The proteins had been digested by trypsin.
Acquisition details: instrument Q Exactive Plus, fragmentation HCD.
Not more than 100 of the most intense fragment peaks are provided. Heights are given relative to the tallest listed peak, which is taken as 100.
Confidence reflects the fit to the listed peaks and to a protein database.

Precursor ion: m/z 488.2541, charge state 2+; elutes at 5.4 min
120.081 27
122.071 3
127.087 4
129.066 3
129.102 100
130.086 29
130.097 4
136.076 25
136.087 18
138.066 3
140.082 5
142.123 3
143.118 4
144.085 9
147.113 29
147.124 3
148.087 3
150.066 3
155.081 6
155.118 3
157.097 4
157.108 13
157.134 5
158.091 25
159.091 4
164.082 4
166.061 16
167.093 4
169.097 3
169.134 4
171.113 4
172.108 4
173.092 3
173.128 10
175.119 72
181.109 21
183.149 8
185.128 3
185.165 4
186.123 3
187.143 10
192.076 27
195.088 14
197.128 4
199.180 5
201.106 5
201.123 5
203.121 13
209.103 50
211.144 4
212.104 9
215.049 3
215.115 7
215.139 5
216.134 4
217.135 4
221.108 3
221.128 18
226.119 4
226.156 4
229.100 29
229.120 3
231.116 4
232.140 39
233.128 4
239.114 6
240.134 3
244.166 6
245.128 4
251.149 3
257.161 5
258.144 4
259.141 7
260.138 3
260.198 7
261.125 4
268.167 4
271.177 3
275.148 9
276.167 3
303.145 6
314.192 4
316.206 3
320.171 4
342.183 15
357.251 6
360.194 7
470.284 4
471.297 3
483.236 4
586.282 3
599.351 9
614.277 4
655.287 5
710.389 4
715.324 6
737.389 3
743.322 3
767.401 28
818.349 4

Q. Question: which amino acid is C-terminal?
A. R = arginine.

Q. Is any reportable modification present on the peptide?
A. No modifications to list.

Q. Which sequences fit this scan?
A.
* AHGSSLFTR [0.90]

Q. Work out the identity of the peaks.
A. 120.081 is imm F; 157.108 is y1-18; 158.091 is y1-17; 175.119 is y1; 181.109 is a2; 209.103 is b2; 259.141 is y2-17; 276.167 is y2; 710.389 is y6; 767.401 is y7

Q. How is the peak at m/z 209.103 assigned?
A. Assignment for m/z 209.103: b2, i.e. the first 2 residues (AH), charge 1+.

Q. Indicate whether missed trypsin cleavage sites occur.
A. No missed sites.

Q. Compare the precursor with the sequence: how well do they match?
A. m/z (calc) = 488.2540; error = +0.3 ppm.

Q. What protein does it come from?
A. Polyribonucleotide nucleotidyltransferase (pnp, A0A5S4EMD7, Candidatus Accumulibacter), residues 337 to 345.